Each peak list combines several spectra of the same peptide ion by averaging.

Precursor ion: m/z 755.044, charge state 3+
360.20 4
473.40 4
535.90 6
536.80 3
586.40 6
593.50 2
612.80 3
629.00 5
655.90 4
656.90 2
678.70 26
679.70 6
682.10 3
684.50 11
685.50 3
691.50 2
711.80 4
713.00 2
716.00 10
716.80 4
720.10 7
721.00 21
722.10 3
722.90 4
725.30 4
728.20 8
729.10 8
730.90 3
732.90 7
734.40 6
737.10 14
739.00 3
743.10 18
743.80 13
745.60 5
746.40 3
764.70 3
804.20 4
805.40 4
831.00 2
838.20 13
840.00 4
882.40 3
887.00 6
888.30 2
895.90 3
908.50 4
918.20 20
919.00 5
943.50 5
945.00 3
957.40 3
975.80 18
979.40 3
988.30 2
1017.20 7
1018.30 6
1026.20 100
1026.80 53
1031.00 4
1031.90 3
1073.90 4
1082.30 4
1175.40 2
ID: VLTDC[+57.0215]FASLADHEAFLLANR, probability 99%
Mods: carbamidomethylation on C5; Monoisotopic mass: 2262.1103 Da; Share of listed intensity explained: 41%; Residues whose order the peaks leave open: V1-L2, F6-L9, D11-F15, A18-R20
Assignments: 360.20 -> y3, 473.40 -> y4, 586.40 -> y5, 593.50 -> y10++, 629.00 -> y11++, 678.70 -> y18-H2O+++ or y18-NH3+++, 684.50 -> y18+++, 838.20 -> y15++, 895.90 -> b16++, 918.20 -> y16++, 975.80 -> y17++, 1026.20 -> y18++

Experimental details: Origin (species): Schizosaccharomyces pombe. Frag. method: CID. Fragment masses are of low resolution, good to about 0.5 m/z.